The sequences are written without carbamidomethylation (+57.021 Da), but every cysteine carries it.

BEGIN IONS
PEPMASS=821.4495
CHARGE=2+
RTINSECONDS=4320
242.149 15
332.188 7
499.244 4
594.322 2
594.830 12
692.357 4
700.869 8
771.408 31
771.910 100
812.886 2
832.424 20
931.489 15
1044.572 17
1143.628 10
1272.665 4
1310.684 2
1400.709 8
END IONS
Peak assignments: y4 (332.188); y9 (832.424); y10 (931.489); y11 (1044.572); y12 (1143.628); y13 (1272.665); y14 (1400.709); y14(2+) (700.869); b2 (242.149); b4 (499.244); b12 (1310.684); y14-17(2+) (692.357)
Proposed peptide: IQQEVLVTAGRN[+0.9840]GGAK (high)
PTMs: deamidation on N12
Explained intensity: 44%
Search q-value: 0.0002
Source protein: Ribonuclease R (rnr, Q88DE6)
Protein positions: 176-191
Taxon: Pseudomonas putida
Observed mass: 1640.884 Da
Order not fixed by the main ion series: I1-Q2, T8-N12, G13-K16

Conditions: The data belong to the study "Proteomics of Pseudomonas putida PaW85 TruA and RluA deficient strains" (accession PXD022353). The biological material was derived from Pseudomonas putida KT2440. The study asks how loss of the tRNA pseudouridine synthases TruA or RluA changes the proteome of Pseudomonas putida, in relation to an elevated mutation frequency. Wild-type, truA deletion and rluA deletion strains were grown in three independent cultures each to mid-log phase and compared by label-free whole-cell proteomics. Experimental condition: strain: PaW85 (KT2440 isogenic); material: whole cells; genotype: rluA deletion; medium: M9 glucose + casamino acids; time: mid-log phase. The peptides result from digestion with trypsin. Instrument: LTQ Orbitrap XL.